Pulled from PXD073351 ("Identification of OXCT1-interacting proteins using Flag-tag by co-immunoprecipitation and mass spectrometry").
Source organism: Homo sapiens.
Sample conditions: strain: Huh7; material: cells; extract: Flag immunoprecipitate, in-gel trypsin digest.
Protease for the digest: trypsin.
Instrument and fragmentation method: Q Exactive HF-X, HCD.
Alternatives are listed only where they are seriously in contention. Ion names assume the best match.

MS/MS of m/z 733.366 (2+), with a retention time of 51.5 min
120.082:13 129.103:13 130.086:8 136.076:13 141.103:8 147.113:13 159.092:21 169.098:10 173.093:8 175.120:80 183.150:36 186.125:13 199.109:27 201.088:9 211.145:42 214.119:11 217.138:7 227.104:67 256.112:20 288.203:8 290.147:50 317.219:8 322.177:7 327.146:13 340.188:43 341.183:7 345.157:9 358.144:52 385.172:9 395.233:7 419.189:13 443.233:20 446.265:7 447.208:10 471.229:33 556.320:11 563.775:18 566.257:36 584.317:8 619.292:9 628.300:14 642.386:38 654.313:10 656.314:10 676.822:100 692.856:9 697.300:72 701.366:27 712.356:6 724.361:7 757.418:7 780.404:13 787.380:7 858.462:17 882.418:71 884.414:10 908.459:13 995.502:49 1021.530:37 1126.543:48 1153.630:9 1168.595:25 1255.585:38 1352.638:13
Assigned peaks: y1 = 175.120 | y2 = 290.147 | y3 = 419.189 | y4 = 566.257 | y5 = 697.300 | y6 = 882.418 | y7 = 995.502 | y8 = 1126.543 | y8++ = 563.775 | y9 = 1255.585 | y9++ = 628.300 | y10 = 1352.638 | y10++ = 676.822 | b2 = 211.145 | b3 = 340.188 | b4 = 471.229 | b5 = 584.317 | y9-H2O++ = 619.292 | b3-H2O = 322.177 | a2 = 183.150 | a4 = 443.233 | a5 = 556.320 | precursor-H2O++ = 724.361 | internal PE-CO = 199.109 | internal PE = 227.104 | internal PEM = 358.144 | imm. F = 120.082
Top candidate: LPEMLK(+57.02)MFEDR
Probability: 90%
Modifications: carbamidomethylation on K6
Protein match: Glutathione S-transferase class-mu 26 kDa isozyme (P08515)
Position in protein: 126-136
Residues the ladder does not order: none